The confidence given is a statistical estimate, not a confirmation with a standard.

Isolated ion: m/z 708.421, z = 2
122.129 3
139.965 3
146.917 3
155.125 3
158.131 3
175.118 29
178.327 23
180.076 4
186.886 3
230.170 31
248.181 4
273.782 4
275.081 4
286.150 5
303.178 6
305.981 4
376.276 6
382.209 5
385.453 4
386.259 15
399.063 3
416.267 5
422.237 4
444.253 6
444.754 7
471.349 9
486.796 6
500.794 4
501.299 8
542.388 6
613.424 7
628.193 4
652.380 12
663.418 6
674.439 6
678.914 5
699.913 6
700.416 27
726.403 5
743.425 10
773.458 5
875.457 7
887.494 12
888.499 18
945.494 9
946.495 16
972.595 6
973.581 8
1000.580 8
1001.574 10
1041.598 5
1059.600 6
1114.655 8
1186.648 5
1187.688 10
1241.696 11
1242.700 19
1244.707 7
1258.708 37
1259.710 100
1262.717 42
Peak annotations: 175.118 [y1 +R], 303.178 [y2 +Q], 416.267 [y3 +L], 945.494 [y8], 471.349 [b2 +LK(+229.16)], 542.388 [b3 +A], 613.424 [b4 +A], 773.458 [b5 +C(+57.02)], 887.494 [b6 +N], 444.253 [b6²⁺], 1000.580 [b7 +L], 500.794 [b7²⁺], 286.150 [y2-NH3], 699.913 [prec-NH3²⁺], 230.170 [cleaved tag], 1001.574 [b7 isotope]
Peptide call: LK(+229.16)AAC(+57.02)NLLQR
Probability: 0.99
PTMs: a TMT 6/10/11-plex tag on K2 and carbamidomethylation on C5
Calculated mass: 1414.8281 Da
Share of listed intensity explained: 24%
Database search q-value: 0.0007
Protein match: ATP-dependent 6-phosphofructokinase, platelet type (PFKP, Q01813)
Location: 108-117
Protein's organism: Homo sapiens
Residues whose order the peaks leave open: L1-K2

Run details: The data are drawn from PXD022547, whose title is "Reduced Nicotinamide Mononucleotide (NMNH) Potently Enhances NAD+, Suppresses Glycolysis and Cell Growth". Species of origin: Homo sapiens. Conditions of this sample: material: cultured cells. Digestion was done with trypsin. Acquisition: HCD on Orbitrap Fusion Lumos.